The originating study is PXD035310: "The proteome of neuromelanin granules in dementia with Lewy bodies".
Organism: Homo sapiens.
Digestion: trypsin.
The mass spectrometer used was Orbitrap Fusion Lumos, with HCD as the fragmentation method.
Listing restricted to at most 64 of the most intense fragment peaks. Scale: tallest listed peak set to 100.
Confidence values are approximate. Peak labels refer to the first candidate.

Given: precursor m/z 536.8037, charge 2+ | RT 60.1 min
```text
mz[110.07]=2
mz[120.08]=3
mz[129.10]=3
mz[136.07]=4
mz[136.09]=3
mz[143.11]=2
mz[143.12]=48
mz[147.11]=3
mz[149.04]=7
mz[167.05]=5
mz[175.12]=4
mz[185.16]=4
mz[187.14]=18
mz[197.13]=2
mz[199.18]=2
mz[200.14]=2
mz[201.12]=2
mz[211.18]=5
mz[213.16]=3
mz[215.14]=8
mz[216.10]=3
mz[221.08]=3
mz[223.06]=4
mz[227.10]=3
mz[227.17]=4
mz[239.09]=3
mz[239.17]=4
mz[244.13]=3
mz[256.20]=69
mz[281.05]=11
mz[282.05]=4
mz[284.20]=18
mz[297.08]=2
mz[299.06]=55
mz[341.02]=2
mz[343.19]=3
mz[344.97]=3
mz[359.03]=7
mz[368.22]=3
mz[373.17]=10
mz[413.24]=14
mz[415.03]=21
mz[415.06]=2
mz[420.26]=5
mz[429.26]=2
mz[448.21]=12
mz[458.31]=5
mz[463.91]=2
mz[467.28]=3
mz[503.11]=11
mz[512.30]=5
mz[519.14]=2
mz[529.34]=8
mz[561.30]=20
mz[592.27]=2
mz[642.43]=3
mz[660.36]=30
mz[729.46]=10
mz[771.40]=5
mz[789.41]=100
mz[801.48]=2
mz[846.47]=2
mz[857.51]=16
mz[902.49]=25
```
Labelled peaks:
y7	789.41
a2	256.20
a1	143.12
y6	660.36
y8	902.49
y5	561.30
b2	284.20
b3	413.24
y4	448.21
y7-H2O	771.40
b4	512.30
int VL-CO	185.16
y1	175.12
int VL	213.16
y4-NH3++	216.10
int LS	201.12
ID: [Carbamidomethyl]-LLEVLSGER (confidence 80%); else [Carbamidomethyl]-LLEVISGER (confidence 5%); else something unlisted (confidence 15%)
Precursor neutral mass: 1071.593 Da